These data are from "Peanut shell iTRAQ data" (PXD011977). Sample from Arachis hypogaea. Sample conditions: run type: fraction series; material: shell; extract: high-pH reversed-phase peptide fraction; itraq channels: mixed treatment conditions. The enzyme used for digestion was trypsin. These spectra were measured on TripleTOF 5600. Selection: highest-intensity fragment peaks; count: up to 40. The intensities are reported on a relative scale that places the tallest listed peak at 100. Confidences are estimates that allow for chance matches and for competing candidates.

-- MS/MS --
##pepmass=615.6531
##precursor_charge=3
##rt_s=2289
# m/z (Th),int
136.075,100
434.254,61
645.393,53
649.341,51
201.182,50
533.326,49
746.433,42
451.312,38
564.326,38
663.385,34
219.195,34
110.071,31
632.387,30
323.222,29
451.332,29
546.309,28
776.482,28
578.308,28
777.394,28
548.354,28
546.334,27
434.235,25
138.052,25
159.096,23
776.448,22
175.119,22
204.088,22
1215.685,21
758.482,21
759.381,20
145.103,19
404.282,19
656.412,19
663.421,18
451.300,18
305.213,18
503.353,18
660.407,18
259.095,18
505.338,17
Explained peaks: Y immonium 136.08 | y1 175.12 | tag ion 305.21 | b3-H2O 546.31 | b3 564.33 | y5 578.31 | b4-H2O 645.39 | y6 649.34 | b4 663.39 | b5-H2O 758.48 | b5 776.48 | y7 777.39
Peptide: (itraq8)-SATVLYEQAANAFR, 0.99
Chemical formula: C75[13C]7H129N22[15N]O25
Monoisotopic mass: 1843.9735 Da
Error: -19.5 ppm
Share of listed intensity explained: 37%
Backbone bonds with an ion: 7 of 13
Neutral mass: 1843.937 Da